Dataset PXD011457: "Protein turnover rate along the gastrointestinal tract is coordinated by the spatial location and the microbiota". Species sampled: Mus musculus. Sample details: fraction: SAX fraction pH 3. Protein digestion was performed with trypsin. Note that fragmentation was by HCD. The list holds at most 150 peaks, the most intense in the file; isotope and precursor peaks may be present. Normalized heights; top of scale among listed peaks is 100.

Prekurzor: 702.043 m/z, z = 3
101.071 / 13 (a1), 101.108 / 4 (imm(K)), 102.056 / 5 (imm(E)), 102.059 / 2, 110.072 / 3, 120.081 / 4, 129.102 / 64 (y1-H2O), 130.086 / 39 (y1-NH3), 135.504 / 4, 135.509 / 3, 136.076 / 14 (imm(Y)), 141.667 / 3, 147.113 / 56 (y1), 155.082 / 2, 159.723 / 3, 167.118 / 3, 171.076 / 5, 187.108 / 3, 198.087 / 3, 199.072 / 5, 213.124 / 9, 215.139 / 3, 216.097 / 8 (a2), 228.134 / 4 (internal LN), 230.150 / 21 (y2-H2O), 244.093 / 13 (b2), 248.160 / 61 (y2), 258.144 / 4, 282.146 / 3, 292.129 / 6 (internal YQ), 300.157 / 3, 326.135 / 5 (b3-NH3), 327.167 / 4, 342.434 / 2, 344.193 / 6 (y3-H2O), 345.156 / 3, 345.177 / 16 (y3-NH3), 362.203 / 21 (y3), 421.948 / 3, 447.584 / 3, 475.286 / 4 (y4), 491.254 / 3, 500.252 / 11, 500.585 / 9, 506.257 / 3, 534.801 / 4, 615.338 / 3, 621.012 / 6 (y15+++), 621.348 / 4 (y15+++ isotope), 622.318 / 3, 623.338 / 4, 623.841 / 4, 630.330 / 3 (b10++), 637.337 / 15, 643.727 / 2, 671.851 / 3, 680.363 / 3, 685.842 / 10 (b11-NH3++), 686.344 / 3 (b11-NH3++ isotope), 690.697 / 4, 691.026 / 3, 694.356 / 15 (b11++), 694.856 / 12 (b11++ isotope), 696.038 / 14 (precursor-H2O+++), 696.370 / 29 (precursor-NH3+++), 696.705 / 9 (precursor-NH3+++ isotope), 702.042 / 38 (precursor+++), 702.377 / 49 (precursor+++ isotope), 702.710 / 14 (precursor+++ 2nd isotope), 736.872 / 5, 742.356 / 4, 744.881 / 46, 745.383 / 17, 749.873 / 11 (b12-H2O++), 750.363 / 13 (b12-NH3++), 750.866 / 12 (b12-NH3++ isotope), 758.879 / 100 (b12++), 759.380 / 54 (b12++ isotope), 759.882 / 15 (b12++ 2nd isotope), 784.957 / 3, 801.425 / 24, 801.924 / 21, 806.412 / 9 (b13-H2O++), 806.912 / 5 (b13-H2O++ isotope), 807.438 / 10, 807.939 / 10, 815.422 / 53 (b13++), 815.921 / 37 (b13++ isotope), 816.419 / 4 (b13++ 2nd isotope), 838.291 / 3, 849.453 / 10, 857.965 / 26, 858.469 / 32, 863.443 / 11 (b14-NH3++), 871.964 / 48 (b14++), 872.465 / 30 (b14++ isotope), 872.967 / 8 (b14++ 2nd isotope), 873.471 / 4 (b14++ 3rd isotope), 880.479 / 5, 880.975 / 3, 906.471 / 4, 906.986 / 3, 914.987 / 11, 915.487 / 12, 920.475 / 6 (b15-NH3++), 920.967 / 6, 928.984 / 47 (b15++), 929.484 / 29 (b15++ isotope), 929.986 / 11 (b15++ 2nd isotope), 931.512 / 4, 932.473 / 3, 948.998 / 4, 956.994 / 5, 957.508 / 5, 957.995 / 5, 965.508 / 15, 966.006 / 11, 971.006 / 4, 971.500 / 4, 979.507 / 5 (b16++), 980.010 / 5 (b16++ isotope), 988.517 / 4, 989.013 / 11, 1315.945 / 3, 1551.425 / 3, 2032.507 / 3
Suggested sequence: QDVARQLREYQELLNTK (prob. 99%)
PTMs: none
Formula: C90H150N28O30
Calculated mass: 2103.1073 Da
Cleavages seen: 8 of 16
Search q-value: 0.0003
Protein match: Keratin, type II cytoskeletal 7 (Krt7, Q9DCV7)
Precursor neutral mass: 2103.107 Da
Order not fixed by the main ion series: Q1-D2, V3-Y10